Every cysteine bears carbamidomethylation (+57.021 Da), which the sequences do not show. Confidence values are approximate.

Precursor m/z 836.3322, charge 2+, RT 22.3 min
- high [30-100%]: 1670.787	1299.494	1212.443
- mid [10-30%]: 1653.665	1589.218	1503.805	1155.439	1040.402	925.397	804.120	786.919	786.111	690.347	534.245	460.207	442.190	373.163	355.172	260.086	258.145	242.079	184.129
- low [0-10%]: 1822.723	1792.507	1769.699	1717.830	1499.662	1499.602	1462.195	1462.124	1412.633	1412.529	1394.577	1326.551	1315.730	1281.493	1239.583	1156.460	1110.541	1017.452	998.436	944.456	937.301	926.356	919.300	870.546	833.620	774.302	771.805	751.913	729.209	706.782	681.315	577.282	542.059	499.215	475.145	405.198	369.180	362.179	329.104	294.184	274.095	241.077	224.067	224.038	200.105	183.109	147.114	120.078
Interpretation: DGSLSGDDDEFEEEK [99%]
Monoisotopic mass: 1670.6431 Da | Explained intensity: 47% | Cleavages seen: 11 of 14 | Order not fixed by the main ion series: D1-G2, D9-E10
Peak annotations: y1+ (147.114); y3+ (405.198); y4+ (534.245); y5+ (681.315); y7+ (925.397); y8+ (1040.402); y9+ (1155.439); y10+ (1212.443); y11+ (1299.494); y12++ (706.782); y13+ (1499.602); b3+ (260.086); b5+ (460.207); y2-H2O+ (258.145); y11-H2O+ (1281.493); y12-H2O+ (1394.577); b3-H2O+ (242.079); b5-H2O+ (442.190); b6-H2O+ (499.215); imm(F) (120.078)

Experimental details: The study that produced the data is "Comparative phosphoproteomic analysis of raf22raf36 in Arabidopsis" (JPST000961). Sample species: Arabidopsis thaliana. Enzymatic digestion was performed using trypsin. Note that the instrument was TripleTOF 5600.